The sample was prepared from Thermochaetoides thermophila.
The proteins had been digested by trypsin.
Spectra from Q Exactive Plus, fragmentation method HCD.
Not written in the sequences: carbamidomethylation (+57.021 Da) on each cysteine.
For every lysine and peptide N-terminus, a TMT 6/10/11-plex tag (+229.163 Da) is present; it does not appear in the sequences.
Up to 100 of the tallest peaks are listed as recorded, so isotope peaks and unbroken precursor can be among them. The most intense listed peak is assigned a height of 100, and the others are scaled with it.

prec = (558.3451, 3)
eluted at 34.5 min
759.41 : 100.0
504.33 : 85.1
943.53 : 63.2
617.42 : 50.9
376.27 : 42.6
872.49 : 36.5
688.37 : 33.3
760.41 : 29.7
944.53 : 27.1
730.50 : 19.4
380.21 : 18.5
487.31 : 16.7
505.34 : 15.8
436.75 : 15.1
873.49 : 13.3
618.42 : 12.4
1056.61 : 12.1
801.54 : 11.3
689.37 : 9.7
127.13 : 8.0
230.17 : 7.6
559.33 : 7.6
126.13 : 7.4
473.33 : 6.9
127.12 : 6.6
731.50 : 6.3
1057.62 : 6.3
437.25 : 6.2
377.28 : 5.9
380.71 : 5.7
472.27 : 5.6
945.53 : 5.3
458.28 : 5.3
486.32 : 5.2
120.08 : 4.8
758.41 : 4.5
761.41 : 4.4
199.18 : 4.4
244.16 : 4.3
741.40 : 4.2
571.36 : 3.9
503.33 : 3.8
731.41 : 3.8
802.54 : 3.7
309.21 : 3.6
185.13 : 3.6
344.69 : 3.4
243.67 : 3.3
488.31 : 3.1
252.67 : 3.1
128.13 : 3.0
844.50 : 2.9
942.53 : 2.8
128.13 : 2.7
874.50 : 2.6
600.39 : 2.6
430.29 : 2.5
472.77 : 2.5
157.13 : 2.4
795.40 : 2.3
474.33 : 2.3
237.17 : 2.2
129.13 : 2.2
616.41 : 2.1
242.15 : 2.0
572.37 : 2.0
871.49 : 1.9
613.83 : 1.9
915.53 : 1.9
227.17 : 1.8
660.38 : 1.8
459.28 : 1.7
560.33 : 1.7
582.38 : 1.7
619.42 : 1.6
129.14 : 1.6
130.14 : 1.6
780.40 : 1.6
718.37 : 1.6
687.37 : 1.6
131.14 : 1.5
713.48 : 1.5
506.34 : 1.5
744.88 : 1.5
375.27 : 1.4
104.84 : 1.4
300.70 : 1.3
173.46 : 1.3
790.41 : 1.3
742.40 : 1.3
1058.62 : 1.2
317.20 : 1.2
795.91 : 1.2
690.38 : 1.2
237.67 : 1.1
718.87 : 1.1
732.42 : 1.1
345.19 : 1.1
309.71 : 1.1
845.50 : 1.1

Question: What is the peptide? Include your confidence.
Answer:
  SLEEALALLQK - 0.99

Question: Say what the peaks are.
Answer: 126.13 reporter ion, 127.12 reporter ion, 127.13 reporter ion, 128.13 reporter ion, 128.13 reporter ion, 129.13 reporter ion, 129.14 reporter ion, 130.14 reporter ion, 131.14 reporter ion, 157.13 int. AL-28, 185.13 int. AL, 199.18 int. LL-28, 227.17 int. LL, 230.17 intact tag, 242.15 int. LQ, 244.16 y2-17^2+, 252.67 y2^2+, 300.70 y3-17^2+, 309.21 y3^2+, 309.71 y3^2+ 13C, 317.20 b1, 376.27 y1, 377.28 y1 13C, 430.29 b2, 486.32 y2-18, 487.31 y2-17, 488.31 y2-17 13C, 504.33 y2, 505.34 y2 13C, 506.34 y2 13C2, 600.39 y3-17, 617.42 y3, 618.42 y3 13C, 619.42 y3 13C2, 660.38 a4, 688.37 b4, 689.37 b4 13C, 690.38 b4 13C2, 713.48 y4-17, 730.50 y4, 731.41 a5, 731.50 y4 13C, 732.42 a5 13C, 741.40 b5-18, 742.40 b5-18 13C, 759.41 b5, 760.41 b5 13C, 761.41 b5 13C2, 801.54 y5, 802.54 y5 13C, 844.50 a6, 845.50 a6 13C, 872.49 b6, 873.49 b6 13C, 874.50 b6 13C2, 915.53 a7, 943.53 b7, 944.53 b7 13C, 945.53 b7 13C2, 1056.61 b8, 1057.62 b8 13C, 1058.62 b8 13C2

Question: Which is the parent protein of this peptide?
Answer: Dihydrofolate reductase (CTHT_0025130, G0S5Q8, Chaetomium thermophilum), residues 118 to 128.

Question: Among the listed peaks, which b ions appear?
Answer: b1, b2, b4, b5, b6, b7 and b8.

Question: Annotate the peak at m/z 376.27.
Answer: m/z 376.27 is y1: the last residue (K), charge 1+.

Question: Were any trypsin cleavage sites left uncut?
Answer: No missed sites.